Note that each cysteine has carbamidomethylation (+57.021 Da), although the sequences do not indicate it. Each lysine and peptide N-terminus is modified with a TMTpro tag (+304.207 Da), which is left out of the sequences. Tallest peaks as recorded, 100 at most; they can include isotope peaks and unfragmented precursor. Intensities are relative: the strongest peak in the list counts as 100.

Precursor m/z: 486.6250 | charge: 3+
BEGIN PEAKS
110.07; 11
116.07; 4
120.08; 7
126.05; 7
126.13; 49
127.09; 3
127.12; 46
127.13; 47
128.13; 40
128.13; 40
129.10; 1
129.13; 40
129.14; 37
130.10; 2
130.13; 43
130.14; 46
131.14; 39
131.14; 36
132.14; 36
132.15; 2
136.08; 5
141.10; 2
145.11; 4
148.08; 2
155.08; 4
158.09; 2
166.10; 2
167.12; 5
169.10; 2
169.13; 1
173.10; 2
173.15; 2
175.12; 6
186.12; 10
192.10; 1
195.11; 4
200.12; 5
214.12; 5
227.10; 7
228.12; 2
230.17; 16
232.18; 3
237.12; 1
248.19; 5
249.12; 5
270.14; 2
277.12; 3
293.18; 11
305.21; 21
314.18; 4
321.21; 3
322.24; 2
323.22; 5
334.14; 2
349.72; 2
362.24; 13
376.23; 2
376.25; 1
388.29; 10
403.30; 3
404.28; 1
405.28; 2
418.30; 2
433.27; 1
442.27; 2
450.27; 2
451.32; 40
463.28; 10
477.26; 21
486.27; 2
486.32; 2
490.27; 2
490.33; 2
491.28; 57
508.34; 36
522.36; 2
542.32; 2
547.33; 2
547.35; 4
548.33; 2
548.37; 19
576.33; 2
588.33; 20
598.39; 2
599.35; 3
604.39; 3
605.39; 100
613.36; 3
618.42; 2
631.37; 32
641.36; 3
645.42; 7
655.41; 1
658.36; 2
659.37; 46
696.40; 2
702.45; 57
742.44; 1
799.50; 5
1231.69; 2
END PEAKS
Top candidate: GEPAPPPGK
Estimated confidence: almost certain
PTMs: only the fixed ones
Monoisotopic mass: 1456.8535 Da
Error: -0.2 ppm
Backbone bonds with an ion: 8 of 8
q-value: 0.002
Protein: Zinc finger CCCH domain-containing protein 18 (Zc3h18, Q0P678)
Protein positions: 619-627
Organism: Mus musculus
Measured neutral mass: 1456.853 Da
Peak annotations:
- 451.32: y1 +K
- 508.34: y2 +G
- 605.39: y3 +P
- 702.45: y4 +P
- 799.50: y5 +P
- 362.24: b1 +G
- 491.28: b2 +E
- 588.33: b3 +P
- 659.37: b4 +A
- 490.33: y2-H2O
- 641.36: b4-H2O
- 463.28: a2
- 631.37: a4
- 127.09: PG-CO internal
- 141.10: PA-CO internal
- 155.08: PG internal
- 167.12: PP-CO internal
- 169.10: PA internal
- 195.11: PP internal
- 227.10: EP internal
- 305.21: cleaved tag
- 126.13: tag reporter
- 127.12: tag reporter
- 127.13: tag reporter
- 128.13: tag reporter
- 128.13: tag reporter
- 129.13: tag reporter
- 129.14: tag reporter
- 130.13: tag reporter
- 130.14: tag reporter
- 131.14: tag reporter
- 131.14: tag reporter
- 132.14: tag reporter
- 132.15: tag reporter

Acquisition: This sample is of Mus musculus origin. Sample conditions: material: chondrocytes; extract: total protein (unenriched); fraction: 12. Protease: trypsin. MS used: Orbitrap Fusion Lumos.